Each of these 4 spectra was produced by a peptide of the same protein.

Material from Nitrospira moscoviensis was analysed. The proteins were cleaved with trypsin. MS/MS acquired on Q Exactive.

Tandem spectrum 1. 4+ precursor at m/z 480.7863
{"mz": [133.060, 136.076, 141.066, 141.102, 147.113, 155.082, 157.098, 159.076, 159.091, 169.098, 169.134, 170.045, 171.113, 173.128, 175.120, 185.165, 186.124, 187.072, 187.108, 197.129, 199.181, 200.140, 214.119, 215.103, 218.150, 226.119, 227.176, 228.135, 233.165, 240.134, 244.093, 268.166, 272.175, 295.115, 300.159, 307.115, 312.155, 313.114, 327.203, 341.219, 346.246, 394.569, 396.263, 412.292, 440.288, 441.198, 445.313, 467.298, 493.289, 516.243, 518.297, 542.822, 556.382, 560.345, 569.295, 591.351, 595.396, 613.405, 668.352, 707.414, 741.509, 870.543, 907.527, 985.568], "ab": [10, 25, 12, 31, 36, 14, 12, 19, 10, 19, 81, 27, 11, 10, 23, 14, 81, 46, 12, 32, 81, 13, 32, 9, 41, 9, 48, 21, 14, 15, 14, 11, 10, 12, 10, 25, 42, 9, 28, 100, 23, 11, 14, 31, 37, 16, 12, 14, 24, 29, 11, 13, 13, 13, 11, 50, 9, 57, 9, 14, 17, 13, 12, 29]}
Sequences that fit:
1. LINVLGEPVDEKGPIKAK [0.99]
Interpreted peaks:
147.11: y1+
218.15: y2+
346.25: y3+
556.38: y5+
613.41: y6+
870.54: y8+
985.57: y9+
493.29: y9++
542.82: y10++
591.35: y11++
394.57: y11+++
227.18: b2+
341.22: b3+
440.29: b4+
200.14: y2-H2O+
199.18: a2+
412.29: a4+
268.17: int. GPI
300.16: int. LGE
312.16: int. PVD
327.20: int. INV
396.26: int. KGPI
441.20: int. EPVD
569.30: int. PVDEK
Another precursor seems to contribute: NKSADVGVDQSLFDGKLK (4+), giving y4+ 445.31, b5+ 516.24, y5+ 560.35, y6+ 707.41, y8+ 907.53

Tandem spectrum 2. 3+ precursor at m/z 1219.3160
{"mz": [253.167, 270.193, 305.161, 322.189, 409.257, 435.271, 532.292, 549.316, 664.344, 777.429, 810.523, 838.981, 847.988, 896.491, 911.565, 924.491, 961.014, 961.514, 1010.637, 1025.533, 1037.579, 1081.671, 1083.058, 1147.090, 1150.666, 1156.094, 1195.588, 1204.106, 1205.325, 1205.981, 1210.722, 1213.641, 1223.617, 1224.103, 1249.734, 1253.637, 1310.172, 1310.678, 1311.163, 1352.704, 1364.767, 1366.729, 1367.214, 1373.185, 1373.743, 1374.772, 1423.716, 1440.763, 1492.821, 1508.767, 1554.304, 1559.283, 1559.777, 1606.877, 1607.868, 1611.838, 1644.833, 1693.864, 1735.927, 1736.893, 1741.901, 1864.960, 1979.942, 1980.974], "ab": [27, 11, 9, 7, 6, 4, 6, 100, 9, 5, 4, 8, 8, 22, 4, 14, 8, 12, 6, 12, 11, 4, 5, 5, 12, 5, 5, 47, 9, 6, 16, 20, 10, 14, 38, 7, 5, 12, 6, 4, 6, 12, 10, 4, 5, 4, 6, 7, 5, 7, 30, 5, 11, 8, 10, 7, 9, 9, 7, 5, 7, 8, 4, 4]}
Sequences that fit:
1. LRVGLTGLTVAEYFRDEENQDVLLFIDNIFR [0.99]
Interpreted peaks:
322.19: y2+
435.27: y3+
549.32: y4+
664.34: y5+
777.43: y6+
924.49: y7+
1037.58: y8+
1150.67: y9+
1249.73: y10+
1364.77: y11+
1492.82: y12+
1606.88: y13+
1735.93: y14+
1864.96: y15+
1979.94: y16+
1223.62: y19++
1373.19: y22++
1423.72: y23++
1508.77: y25++
1559.28: y26++
1693.86: y29++
270.19: b2+
810.52: b8+
911.57: b9+
1010.64: b10+
1081.67: b11+
1210.72: b12+
838.98: b15++
896.49: b16++
961.01: b17++
1025.53: b18++
1204.11: b21++
1253.64: b22++
1310.17: b23++
1366.73: b24++
1554.30: b27++
305.16: y2-NH3+
532.29: y4-NH3+
253.17: b2-NH3+
409.26: b4-NH3+
1195.59: b21-NH3++
1213.64: parent-NH3+++
961.51: b17++ isotope
1310.68: b23++ isotope
1559.78: y26++ isotope
1607.87: y13+ isotope

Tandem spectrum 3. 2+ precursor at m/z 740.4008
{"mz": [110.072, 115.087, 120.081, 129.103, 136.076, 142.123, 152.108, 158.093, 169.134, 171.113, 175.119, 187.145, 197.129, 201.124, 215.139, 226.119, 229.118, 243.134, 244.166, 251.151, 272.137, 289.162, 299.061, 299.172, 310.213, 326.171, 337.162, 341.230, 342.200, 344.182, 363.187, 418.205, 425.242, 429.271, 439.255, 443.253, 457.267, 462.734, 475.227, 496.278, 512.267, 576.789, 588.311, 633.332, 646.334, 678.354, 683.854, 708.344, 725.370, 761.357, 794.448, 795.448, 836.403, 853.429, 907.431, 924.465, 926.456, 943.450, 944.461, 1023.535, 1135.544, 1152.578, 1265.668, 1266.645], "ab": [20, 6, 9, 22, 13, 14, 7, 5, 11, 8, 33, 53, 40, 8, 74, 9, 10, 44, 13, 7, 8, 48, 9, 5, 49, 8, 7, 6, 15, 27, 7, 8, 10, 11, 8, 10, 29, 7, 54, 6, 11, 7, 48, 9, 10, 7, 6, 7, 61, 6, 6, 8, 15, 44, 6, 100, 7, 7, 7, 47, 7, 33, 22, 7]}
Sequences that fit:
1. LTLEVAQHLGENR [0.99]
Interpreted peaks:
175.12: y1+
289.16: y2+
418.21: y3+
475.23: y4+
588.31: y5+
725.37: y6+
363.19: y6++
853.43: y7+
924.47: y8+
462.73: y8++
1023.54: y9+
512.27: y9++
1152.58: y10+
576.79: y10++
1265.67: y11+
633.33: y11++
683.85: y12++
215.14: b2+
457.27: b4+
158.09: y1-NH3+
272.14: y2-NH3+
708.34: y6-NH3+
836.40: y7-NH3+
1135.54: y10-NH3+
197.13: b2-H2O+
310.21: b3-H2O+
439.26: b4-H2O+
187.15: a2+
429.27: a4+
171.11: int. VA
201.12: int. EV-CO
229.12: int. EV
243.13: int. LE
251.15: int. HL
299.17: int. VAQ
326.17: int. TLE-H2O
337.16: int. AQH
342.20: int. LEV
344.18: int. TLE
443.25: int. TLEV
110.07: imm(H)

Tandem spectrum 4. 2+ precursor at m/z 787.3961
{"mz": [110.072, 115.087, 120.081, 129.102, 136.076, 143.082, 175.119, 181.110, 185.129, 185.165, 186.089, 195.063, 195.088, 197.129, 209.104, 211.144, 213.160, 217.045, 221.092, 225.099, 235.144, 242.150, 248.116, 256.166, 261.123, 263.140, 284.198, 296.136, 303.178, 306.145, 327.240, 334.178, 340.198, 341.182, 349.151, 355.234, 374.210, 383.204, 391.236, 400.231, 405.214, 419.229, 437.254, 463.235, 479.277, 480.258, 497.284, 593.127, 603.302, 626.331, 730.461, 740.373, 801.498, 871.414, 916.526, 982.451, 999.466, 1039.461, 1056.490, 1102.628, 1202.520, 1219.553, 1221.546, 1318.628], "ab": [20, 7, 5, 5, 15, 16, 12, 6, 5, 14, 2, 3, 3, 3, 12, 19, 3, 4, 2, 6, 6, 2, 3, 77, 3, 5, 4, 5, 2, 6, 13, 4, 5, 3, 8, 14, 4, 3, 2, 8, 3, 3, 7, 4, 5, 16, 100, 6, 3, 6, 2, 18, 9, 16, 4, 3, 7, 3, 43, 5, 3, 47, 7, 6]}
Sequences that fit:
1. AALVYGQMNEPPGAR [0.99]
Interpreted peaks:
175.12: y1+
303.18: y3+
400.23: y4+
497.28: y5+
626.33: y6+
740.37: y7+
871.41: y8+
999.47: y9+
1056.49: y10+
1219.55: y11+
1318.63: y12+
143.08: b2+
256.17: b3+
355.23: b4+
383.20: y4-NH3+
480.26: y5-NH3+
982.45: y9-NH3+
1039.46: y10-NH3+
1202.52: y11-NH3+
115.09: a2+
327.24: a4+
185.13: int. AL
185.17: int. LV-CO
186.09: int. GQ
213.16: int. LV
221.09: int. YG
235.14: int. VY-CO
263.14: int. VY
284.20: int. ALV
349.15: int. YGQ
136.08: imm(Y)

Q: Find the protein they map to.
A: ATP synthase subunit beta (atpD, A0A0K2G7Z8).

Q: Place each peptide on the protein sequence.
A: LTLEVAQHLGENR (47-59), LINVLGEPVDEKGPIKAK (96-113), AALVYGQMNEPPGAR (218-232), LRVGLTGLTVAEYFRDEENQDVLLFIDNIFR (233-263).

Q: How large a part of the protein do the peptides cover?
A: That is 77 of 480 residues, so 16%.